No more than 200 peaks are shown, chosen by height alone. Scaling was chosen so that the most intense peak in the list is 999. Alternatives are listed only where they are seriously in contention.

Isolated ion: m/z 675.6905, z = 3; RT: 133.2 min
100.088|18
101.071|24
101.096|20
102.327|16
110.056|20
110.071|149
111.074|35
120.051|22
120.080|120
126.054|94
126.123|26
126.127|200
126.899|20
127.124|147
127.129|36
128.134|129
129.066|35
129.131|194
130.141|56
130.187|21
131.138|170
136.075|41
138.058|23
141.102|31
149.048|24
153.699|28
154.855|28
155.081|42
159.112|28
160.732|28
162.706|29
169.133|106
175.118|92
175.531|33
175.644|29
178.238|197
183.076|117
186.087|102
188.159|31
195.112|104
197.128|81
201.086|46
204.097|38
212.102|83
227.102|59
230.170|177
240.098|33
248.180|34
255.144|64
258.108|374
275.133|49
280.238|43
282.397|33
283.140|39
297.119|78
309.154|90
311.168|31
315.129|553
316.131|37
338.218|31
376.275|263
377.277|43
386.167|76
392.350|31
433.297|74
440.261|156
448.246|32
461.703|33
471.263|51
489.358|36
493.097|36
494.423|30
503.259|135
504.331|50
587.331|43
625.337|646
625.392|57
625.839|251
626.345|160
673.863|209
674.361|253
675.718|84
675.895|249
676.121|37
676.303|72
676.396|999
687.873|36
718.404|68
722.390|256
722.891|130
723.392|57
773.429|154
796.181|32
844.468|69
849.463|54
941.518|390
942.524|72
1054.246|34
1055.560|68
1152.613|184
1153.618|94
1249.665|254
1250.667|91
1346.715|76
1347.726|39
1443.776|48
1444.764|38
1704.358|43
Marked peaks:
- 175.118: y1
- 440.261: y4
- 587.331: y5
- 773.429: y7
- 844.468: y8
- 941.518: y9
- 471.263: y9++
- 1055.560: y10
- 1152.613: y11
- 1249.665: y12
- 625.337: y12++
- 1346.715: y13
- 673.863: y13++
- 1443.776: y14
- 722.390: y14++
- 201.086: b2
- 258.108: b3
- 315.129: b4
- 386.167: b5
- 255.144: y2-NH3
- 183.076: b2-H2O
- 240.098: b3-H2O
- 297.119: b4-H2O
- 101.071: int. AG-CO
- 129.066: int. AG
- 169.133: int. PV-CO
- 186.087: int. AGG
- 195.112: int. PP
- 197.128: int. PV
- 212.102: int. PN
- 283.140: int. NPA
- 309.154: int. PPN
- 503.259: int. PPPPN
- 120.080: Imm-F
- 126.123: reporter
- 126.127: reporter
- 127.124: reporter
- 127.129: reporter
- 128.134: reporter
- 129.131: reporter
- 130.141: reporter
- 131.138: reporter
- 316.131: b4 M+1
- 625.839: y12++ M+1
- 626.345: y12++ M+2
- 674.361: y13++ M+1
- 722.891: y14++ M+1
- 723.392: y14++ M+2
- 942.524: y9 M+1
- 1153.618: y11 M+1
- 1250.667: y12 M+1
- 1347.726: y13 M+1
Possible peptides: {"(ac)-SAGGAPVPPPPNPAVSFPAPR": "99%"}
Formula: C93H141N25O26 | Error: +0.8 ppm | Share of listed intensity explained: 64% | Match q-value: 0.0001 | Organism: Felis catus | Residues whose order the peaks leave open: S1-A2, P6-V7, V15-S16, P18-P20

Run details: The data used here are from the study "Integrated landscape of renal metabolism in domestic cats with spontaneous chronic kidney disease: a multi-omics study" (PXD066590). This one is from Felis catus. Sample details: material: kidney cortex. The proteins had been digested by trypsin. MS instrument: Orbitrap Fusion Lumos.